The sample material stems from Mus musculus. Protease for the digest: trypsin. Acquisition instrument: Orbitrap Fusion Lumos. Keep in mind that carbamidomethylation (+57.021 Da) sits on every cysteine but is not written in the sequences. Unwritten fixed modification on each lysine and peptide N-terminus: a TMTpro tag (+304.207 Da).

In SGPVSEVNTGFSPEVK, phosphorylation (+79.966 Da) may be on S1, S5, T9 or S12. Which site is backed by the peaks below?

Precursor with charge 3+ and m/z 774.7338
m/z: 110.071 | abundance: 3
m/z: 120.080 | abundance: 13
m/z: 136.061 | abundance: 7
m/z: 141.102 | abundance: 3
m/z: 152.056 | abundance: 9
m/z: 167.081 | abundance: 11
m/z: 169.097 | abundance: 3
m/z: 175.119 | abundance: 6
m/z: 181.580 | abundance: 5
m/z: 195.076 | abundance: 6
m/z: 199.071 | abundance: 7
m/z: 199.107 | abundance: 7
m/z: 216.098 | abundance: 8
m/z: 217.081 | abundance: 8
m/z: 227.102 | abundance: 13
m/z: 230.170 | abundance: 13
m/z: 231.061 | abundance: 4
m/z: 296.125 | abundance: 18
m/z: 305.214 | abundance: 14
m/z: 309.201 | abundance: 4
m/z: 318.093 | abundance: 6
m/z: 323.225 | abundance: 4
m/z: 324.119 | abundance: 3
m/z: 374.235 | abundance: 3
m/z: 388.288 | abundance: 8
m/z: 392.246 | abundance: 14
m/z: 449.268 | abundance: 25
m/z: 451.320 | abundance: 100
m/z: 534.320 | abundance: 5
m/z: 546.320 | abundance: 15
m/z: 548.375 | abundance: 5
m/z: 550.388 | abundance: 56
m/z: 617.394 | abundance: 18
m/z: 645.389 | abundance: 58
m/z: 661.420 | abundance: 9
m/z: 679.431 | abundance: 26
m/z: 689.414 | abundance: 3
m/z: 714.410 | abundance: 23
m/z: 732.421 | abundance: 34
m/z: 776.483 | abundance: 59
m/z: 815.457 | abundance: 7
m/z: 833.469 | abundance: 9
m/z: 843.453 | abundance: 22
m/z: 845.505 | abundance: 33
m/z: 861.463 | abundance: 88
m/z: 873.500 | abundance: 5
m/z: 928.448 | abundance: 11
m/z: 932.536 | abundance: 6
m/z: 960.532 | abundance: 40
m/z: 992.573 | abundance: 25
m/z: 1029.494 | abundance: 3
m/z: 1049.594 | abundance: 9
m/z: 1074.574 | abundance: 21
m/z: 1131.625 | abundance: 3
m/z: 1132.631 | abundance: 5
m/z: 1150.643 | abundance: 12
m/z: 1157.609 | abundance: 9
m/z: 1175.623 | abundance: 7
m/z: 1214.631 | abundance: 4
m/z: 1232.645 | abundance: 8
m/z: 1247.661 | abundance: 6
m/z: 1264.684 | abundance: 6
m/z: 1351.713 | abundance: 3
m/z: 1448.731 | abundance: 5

It is on S12, making the peptide SGPVSEVNTGFS[+79.9663]PEVK. b(9) at 1175.623 and b(10) at 1232.645 will fit S12 but will not fit T9. With the modification on S12 there is a fit to b(5) at 732.421, b(6) at 861.463 and b(7) at 960.532; with it on S5 there is not. Ion(s) b(4) at 645.389, b(6) at 861.463 and b(7) at 960.532: match for S12, no match for S1.

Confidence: high, 99%
Peaks accounted for: 120.080 F immonium, 199.071 int. SE-H2O, 199.107 int. PE-CO, 216.098 int. NT, 217.081 int. SE, 227.102 int. PE, 305.214 whole tag, 392.246 b(1), 449.268 b(2), 451.320 y(1), 546.320 b(3), 550.388 y(2), 617.394 a(4), 645.389 b(4), 661.420 y(3)-H2O, 679.431 y(3), 714.410 b(5)-H2O, 732.421 b(5), 776.483 y(4), 833.469 a(6), 843.453 b(6)-H2O, 845.505 y(5)-H3PO4, 861.463 b(6), 932.536 a(7), 960.532 b(7), 992.573 y(6)-H3PO4, 1049.594 y(7)-H3PO4, 1074.574 b(8), 1150.643 y(8)-H3PO4, 1157.609 b(9)-H2O, 1175.623 b(9), 1214.631 b(10)-H2O, 1232.645 b(10), 1264.684 y(9)-H3PO4, 1448.731 b(12)-H3PO4